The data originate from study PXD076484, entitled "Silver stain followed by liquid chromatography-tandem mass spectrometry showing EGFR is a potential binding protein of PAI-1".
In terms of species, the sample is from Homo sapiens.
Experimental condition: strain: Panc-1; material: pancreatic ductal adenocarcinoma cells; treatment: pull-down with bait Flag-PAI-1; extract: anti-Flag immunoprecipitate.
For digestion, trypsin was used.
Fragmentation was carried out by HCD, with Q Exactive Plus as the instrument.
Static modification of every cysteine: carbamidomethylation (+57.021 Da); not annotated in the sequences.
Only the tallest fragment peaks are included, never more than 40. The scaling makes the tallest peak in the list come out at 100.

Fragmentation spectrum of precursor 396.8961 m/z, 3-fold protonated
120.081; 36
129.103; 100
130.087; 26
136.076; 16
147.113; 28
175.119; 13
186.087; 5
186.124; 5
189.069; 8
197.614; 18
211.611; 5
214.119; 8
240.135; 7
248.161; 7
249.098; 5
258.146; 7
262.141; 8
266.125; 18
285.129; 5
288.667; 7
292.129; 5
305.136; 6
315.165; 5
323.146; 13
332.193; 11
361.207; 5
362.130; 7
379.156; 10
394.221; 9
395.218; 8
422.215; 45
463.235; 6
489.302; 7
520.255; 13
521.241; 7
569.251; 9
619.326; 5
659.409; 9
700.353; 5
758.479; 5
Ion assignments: y1 = 147.113 | y2 = 248.161 | y4 = 489.302 | y6^2 = 395.218 | y1-H2O = 129.103 | y1-NH3 = 130.087 | immonium Y = 136.076
Leading candidate: KLGTHYQITK
Match confidence: 90%
Mods: none
Calculated monoisotopic mass: 1187.6663 Da
Cleavages seen: 4 of 9
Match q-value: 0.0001
Organism: Homo sapiens